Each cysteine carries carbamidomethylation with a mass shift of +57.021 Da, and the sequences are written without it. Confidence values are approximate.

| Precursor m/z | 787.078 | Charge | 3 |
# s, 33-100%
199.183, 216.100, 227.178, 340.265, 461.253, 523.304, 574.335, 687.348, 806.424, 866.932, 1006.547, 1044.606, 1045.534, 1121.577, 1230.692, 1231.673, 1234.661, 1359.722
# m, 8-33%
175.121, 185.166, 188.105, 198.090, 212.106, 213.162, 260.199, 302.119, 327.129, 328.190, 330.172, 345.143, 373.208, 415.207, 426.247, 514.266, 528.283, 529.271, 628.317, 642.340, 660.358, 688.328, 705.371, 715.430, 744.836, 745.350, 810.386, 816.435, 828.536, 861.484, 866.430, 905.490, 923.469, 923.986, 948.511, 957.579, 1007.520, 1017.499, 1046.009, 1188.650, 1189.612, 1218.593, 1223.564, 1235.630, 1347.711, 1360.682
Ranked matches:
1. LVDWIILQ[Deamidated]CAEDIEHPPPGR, probability 60%
Measured neutral mass: 2358.212 Da
Fragment matches:
175.12  y_1
185.17  a_2
213.16  b_2
328.19  b_3
426.25  y_4
514.27  b_4
523.30  y_5
660.36  y_6
744.84  y_13-H2O^2
810.39  y_14^2
866.93  y_15^2
923.47  y_16^2
1007.52  y_17-H2O^2

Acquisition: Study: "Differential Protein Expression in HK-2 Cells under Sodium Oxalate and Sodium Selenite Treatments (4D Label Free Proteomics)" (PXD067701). Biological source: Homo sapiens. Conditions of this sample: strain: HK-2; material: cells; treatment: sodium oxalate. Digestion was done with trypsin. Instrument used: Q Exactive. Fragmentation used: HCD.